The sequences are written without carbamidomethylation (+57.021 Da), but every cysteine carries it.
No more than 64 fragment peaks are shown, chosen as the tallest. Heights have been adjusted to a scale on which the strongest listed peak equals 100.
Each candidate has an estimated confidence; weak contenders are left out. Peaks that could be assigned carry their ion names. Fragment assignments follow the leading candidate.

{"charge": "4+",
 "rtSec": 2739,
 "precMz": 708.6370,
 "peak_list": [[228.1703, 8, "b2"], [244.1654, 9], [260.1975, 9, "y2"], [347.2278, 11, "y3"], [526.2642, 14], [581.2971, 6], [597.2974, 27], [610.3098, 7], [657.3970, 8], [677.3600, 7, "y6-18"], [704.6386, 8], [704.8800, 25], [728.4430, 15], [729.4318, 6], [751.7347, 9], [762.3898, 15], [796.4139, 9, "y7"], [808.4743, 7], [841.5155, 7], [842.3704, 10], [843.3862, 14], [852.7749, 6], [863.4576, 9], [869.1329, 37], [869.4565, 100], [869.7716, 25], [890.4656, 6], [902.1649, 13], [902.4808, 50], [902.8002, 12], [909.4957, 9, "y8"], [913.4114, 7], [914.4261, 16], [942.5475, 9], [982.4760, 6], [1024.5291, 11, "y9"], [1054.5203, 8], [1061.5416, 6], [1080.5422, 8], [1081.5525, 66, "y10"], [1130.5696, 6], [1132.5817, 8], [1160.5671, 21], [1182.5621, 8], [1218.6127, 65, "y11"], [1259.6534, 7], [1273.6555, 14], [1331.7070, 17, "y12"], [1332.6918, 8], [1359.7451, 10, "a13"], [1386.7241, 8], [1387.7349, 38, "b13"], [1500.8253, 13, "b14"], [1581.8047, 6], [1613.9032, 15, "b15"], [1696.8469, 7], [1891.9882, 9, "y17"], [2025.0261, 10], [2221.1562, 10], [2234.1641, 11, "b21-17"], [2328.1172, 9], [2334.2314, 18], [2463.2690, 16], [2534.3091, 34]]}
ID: KVAAELGDRPNVHILHGDLTNYASLK (0.90)
Modifications: none
Elemental formula: C125H203N37O38
Monoisotopic mass: 2830.5090 Da
Share of listed intensity explained: 30%
Cleavages seen: 11 of 25
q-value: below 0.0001
From protein: Short chain dehydrogenase (SMACR_01191, A0A8S8ZXZ9)
Species: Sordaria macrospora
Residues the ladder does not order: K1-V2, A3-R9, P10-H13, T20-A23, L25-K26

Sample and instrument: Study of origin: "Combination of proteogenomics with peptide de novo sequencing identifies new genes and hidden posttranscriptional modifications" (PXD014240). Sample organism: Sordaria macrospora. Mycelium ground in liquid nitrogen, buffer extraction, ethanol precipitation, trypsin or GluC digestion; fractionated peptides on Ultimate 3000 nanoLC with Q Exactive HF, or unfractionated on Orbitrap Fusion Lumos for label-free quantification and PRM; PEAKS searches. Conditions of this sample: strain: R19027 (wild type); genotype: wild type; genome: PRJNA391581; material: mycelium; time: 7 days; medium: BMM liquid medium; method: trypsin digestion, pH 8. Enzyme: trypsin.